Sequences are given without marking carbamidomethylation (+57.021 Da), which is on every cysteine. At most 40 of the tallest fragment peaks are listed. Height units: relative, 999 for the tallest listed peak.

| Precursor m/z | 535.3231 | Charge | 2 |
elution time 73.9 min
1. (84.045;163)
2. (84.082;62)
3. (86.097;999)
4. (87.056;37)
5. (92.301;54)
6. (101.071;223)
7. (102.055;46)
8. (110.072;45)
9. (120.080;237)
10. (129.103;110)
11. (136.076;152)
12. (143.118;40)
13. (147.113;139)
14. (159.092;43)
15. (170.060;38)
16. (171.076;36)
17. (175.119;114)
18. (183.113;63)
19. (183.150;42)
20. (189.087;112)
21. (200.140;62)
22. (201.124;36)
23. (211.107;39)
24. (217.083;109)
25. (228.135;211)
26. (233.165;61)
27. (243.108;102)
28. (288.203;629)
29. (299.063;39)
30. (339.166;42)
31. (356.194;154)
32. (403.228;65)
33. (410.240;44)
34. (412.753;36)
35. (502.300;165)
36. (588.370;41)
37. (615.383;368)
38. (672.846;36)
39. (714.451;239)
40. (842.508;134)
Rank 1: LNQVIVDIR
Est. probability: 99%
Modified residues: none; Chemical formula: C47H84N14O14; Cleavages seen: 7 of 8; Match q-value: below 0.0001; Source protein: Anillin (Anln, Q8K298); Residues: 1099-1107; Organism: Mus musculus; Precursor neutral mass: 1068.632 Da; Order not fixed by the main ion series: L1-N2
Labelled peaks:
- 84.045: immonium Q-NH3
- 86.097: immonium L/I
- 87.056: immonium N
- 101.071: immonium Q
- 175.119: y1
- 200.140: a2
- 211.107: b2-NH3
- 228.135: b2
- 243.108: internal NQ
- 288.203: y2
- 339.166: b3-NH3
- 356.194: b3
- 403.228: y3
- 412.753: y7-H2O(2+)
- 502.300: y4
- 615.383: y5
- 714.451: y6
- 842.508: y7

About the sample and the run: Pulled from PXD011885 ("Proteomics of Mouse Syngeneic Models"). This one is from Mus musculus. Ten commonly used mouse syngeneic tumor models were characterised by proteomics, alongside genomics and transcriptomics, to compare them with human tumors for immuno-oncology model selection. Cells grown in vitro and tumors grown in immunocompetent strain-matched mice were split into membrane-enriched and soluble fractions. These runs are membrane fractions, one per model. Conditions of this sample: strain: CT26; tumor type: colorectal cancer; extract: membrane-enriched fraction. Digestion protease: trypsin. Measured on Q Exactive (HCD).